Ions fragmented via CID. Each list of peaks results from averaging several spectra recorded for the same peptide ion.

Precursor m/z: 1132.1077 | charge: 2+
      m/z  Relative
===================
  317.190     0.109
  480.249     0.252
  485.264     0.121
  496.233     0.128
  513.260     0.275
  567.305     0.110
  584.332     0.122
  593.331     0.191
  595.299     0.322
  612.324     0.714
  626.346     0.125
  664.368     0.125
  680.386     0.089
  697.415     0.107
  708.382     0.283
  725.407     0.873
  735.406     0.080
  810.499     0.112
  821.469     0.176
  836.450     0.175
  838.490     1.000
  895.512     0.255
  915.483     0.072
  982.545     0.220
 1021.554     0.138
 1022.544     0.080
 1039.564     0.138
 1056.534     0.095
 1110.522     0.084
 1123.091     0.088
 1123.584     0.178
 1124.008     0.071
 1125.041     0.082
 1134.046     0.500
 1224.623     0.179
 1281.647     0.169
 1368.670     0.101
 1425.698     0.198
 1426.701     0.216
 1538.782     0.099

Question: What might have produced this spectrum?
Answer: {"GVENLVIIGSGPAGYTAAIYAAR": "99%"}

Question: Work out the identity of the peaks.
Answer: y3 (317.190); y4 (480.249); a5 (485.264); b5-NH3 (496.233); b5 (513.260); a6 (584.332); y5 (593.331); b6-NH3 (595.299); b6 (612.324); y6 (664.368); a7 (697.415); b7-NH3 (708.382); b7 (725.407); y7 (735.406); a8 (810.499); b8-NH3 (821.469); y8 (836.450); b8 (838.490); b9 (895.512); b10 (982.545); b11-H2O (1021.554); b11-NH3 (1022.544); b11 (1039.564); y10 (1056.534); precursor-H2O++ (1123.091); precursor-NH3++ (1123.584); y12 (1224.623); y13 (1281.647); y14 (1368.670); y15 (1425.698); y15 isotope (1426.701); y16 (1538.782)

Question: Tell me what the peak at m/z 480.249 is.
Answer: The ion y4 gives the peak at m/z 480.249; it corresponds to the last 4 residues (YAAR), charge 1+.

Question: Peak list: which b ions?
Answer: b5, b6, b7, b8, b9, b10 and b11.

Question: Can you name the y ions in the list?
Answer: y3, y4, y5, y6, y7, y8, y10, y12, y13, y14, y15 and y16.